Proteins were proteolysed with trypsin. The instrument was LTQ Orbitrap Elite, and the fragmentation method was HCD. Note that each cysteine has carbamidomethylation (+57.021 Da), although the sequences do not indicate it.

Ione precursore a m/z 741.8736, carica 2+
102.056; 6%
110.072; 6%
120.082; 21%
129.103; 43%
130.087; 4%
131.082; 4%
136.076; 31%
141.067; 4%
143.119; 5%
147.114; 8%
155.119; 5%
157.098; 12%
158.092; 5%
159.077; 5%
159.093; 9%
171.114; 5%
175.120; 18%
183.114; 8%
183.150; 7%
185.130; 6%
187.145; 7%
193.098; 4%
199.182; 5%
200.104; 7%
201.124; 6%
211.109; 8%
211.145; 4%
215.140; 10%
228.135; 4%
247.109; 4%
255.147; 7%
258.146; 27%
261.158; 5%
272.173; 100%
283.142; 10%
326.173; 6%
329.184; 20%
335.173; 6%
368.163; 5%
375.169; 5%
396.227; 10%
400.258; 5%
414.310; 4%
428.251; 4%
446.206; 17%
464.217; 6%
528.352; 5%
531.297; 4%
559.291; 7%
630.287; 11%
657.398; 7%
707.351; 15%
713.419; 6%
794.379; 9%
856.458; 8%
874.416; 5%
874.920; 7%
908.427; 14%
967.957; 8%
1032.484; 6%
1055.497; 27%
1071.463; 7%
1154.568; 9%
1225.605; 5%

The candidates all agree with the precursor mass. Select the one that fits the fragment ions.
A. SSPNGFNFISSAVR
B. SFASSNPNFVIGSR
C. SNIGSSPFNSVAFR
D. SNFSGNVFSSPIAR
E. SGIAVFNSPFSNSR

SGIAVFNSPFSNSR, listed as E. How many b and y ions match? 1 for A, 1 for B, 1 for C, 1 for D and 10 for E.

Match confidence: high, 99%
What each peak is: Imm-F = 120.082; y1-NH3 = 158.092; y1 = 175.120; b3 = 258.146; b4 = 329.184; a5 = 400.258; b5 = 428.251; y4-NH3 = 446.206; y6 = 707.351; y7 = 794.379; y8 = 908.427; y9 = 1055.497; y10 = 1154.568; y11 = 1225.605